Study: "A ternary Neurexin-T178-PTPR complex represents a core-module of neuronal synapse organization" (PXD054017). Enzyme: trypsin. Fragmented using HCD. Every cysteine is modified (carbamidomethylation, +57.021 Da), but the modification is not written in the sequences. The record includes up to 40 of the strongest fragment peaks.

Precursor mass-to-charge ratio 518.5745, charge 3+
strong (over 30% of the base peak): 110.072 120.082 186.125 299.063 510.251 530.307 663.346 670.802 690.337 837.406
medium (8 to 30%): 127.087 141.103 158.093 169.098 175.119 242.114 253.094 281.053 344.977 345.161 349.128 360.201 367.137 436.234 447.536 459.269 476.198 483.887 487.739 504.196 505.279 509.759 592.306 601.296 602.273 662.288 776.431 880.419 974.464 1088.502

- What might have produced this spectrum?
  NVHDNHFCAVNAR (confidence 0.99)

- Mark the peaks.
  * 110.072 = imm. H
* 120.082 = imm. F
* 158.093 = y1-NH3
* 175.119 = y1
* 186.125 = a2
* 253.094 = HD internal
* 360.201 = y3
* 367.137 = HDN internal
* 447.536 = y11+++
* 459.269 = y4
* 487.739 = y8++
* 504.196 = b8-NH3++
* 530.307 = y5
* 602.273 = y10++
* 662.288 = y11-NH3++
* 670.802 = y11++
* 690.337 = y6
* 837.406 = y7
* 974.464 = y8
* 1088.502 = y9